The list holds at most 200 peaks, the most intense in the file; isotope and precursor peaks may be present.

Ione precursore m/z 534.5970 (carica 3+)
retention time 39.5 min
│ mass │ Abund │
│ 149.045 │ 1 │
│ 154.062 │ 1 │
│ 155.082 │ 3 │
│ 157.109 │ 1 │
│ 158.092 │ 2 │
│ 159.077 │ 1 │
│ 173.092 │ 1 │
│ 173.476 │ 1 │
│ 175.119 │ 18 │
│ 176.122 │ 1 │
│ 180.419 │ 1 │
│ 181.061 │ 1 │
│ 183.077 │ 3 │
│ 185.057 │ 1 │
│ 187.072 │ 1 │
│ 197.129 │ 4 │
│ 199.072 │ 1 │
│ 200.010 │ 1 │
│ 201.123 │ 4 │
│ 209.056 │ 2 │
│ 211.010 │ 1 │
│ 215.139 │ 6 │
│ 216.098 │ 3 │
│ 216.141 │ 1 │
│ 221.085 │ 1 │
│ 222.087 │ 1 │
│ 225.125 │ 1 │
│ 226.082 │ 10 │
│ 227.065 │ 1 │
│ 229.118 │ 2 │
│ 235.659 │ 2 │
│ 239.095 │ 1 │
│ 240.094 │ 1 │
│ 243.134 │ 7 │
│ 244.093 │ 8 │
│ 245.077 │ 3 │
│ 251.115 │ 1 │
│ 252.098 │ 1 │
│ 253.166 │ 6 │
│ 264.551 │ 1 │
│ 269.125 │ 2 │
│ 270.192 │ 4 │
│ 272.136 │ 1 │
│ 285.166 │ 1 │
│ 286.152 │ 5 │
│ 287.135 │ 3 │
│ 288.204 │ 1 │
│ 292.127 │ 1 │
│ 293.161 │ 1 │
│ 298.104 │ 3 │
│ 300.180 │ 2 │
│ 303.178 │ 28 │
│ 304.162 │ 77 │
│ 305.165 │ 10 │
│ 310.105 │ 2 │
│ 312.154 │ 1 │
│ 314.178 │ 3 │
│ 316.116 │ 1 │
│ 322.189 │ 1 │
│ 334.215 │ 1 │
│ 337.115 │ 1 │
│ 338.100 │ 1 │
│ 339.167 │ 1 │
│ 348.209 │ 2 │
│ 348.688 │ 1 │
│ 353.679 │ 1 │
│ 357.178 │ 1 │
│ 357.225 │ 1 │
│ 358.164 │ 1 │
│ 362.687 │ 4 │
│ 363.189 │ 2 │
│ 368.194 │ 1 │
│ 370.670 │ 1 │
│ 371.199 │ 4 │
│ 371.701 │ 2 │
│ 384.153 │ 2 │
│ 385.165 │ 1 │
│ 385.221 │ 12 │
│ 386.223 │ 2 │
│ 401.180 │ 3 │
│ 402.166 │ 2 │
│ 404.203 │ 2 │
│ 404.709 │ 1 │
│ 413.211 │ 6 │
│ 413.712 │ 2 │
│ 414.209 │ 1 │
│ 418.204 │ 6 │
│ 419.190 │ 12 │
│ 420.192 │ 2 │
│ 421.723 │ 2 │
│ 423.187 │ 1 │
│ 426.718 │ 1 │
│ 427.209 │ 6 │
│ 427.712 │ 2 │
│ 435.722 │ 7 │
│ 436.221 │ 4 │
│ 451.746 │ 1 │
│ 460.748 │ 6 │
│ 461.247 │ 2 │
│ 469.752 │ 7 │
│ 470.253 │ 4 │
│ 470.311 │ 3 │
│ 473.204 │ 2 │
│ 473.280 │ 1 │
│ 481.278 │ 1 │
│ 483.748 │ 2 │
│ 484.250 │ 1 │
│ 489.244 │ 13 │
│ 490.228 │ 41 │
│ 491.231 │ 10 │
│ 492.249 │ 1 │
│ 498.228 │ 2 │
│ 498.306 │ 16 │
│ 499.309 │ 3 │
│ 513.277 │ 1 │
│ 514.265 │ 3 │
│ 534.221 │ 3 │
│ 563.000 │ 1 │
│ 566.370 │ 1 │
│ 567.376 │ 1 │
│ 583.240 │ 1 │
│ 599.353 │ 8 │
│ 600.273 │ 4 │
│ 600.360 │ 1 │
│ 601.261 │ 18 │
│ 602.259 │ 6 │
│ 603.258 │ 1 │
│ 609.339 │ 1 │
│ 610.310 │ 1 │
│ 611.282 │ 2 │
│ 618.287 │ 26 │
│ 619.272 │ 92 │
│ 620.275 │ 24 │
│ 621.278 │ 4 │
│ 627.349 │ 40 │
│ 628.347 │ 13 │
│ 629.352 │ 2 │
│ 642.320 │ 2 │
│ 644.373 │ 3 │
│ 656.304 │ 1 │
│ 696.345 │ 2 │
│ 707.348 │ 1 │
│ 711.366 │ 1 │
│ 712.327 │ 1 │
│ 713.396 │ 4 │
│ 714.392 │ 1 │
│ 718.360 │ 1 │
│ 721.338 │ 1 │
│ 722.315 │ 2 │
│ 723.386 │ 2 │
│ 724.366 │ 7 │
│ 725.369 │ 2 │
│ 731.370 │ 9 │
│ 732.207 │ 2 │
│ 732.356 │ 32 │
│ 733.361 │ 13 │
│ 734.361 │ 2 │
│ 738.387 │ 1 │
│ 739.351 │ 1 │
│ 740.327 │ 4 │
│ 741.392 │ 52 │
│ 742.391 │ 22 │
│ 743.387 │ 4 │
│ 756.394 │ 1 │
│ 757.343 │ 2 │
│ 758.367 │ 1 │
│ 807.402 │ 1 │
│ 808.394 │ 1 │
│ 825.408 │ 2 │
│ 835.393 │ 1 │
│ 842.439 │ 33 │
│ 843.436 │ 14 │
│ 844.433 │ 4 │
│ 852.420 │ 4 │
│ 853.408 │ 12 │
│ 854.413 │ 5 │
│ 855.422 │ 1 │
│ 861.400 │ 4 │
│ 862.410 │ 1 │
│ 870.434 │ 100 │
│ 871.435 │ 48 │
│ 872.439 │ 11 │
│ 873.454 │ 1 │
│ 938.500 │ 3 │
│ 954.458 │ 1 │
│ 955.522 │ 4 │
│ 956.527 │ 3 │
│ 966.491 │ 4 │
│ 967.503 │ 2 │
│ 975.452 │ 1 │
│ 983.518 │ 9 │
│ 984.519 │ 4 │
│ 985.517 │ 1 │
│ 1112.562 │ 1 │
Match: IRDLENELEADQ(deam)R
Estimated probability: 99%
Other contenders: none
Mods: deamidation on Q12; Chemical formula: C65H108N20O27; Calculated mass: 1600.7693 Da; Bonds covered: 11 of 12
Marked peaks: 175.12 [y1], 304.16 [y2], 419.19 [y3], 490.23 [y4], 619.27 [y5], 732.36 [y6], 861.40 [y7], 270.19 [b2], 385.22 [b3], 498.31 [b4], 627.35 [b5], 314.18 [b5 2+], 741.39 [b6], 371.20 [b6 2+], 870.43 [b7], 435.72 [b7 2+], 983.52 [b8], 1112.56 [b9], 157.11 [y1-H2O], 158.09 [y1-NH3], 286.15 [y2-H2O], 287.14 [y2-NH3], 401.18 [y3-H2O], 402.17 [y3-NH3], 473.20 [y4-NH3], 601.26 [y5-H2O], 358.16 [y6-NH3 2+], 253.17 [b2-NH3], 368.19 [b3-NH3], 481.28 [b4-NH3], 609.34 [b5-H2O], 723.39 [b6-H2O], 724.37 [b6-NH3], 362.69 [b6-NH3 2+], 852.42 [b7-H2O], 853.41 [b7-NH3], 426.72 [b7-H2O 2+], 427.21 [b7-NH3 2+], 966.49 [b8-NH3], 483.75 [b8-NH3 2+], 357.23 [a3], 470.31 [a4], 599.35 [a5], 713.40 [a6], 842.44 [a7], 955.52 [a8], 159.08 [internal-AD-CO], 187.07 [internal-AD], 201.12 [internal-DL-CO], 215.14 [internal-LE-CO], 216.10 [internal-EN-CO], 225.13 [internal-LE-H2O], 226.08 [internal-EN-H2O], 229.12 [internal-DL], 243.13 [internal-LE], 244.09 [internal-EN], 245.08 [internal-DQ(deam)], 272.14 [internal-RD], 298.10 [internal-EAD-H2O], 316.12 [internal-EAD], 339.17 [internal-LEN-H2O], 357.18 [internal-LEN], 514.27 [internal-RDLE], 176.12 [y1 iso1], 216.14 [internal-LE-CO iso1], 305.17 [y2 iso1], 363.19 [b6-NH3 2+ iso1], 371.70 [b6 2+ iso1], 386.22 [b3 iso1], 420.19 [y3 iso1], 427.71 [b7-NH3 2+ iso1], 436.22 [b7 2+ iso1], 484.25 [b8-NH3 2+ iso1], 491.23 [y4 iso1], 499.31 [b4 iso1], 600.36 [a5 iso1], 602.26 [y5-H2O iso1], 603.26 [y5-H2O iso2], 620.28 [y5 iso1], 621.28 [y5 iso2], 628.35 [b5 iso1], 629.35 [b5 iso2], 725.37 [b6-NH3 iso1], 733.36 [y6 iso1], 734.36 [y6 iso2], 742.39 [b6 iso1], 843.44 [a7 iso1], 844.43 [a7 iso2], 854.41 [b7-NH3 iso1], 855.42 [b7-NH3 iso2], 862.41 [y7 iso1], 871.44 [b7 iso1], 872.44 [b7 iso2], 956.53 [a8 iso1], 967.50 [b8-NH3 iso1], 984.52 [b8 iso1], 985.52 [b8 iso2]

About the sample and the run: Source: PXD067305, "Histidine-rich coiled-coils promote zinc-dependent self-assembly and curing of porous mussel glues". organism=Mytilus edulis. The protein sample was treated with trypsin for digestion. For these measurements the instrument was Orbitrap Fusion.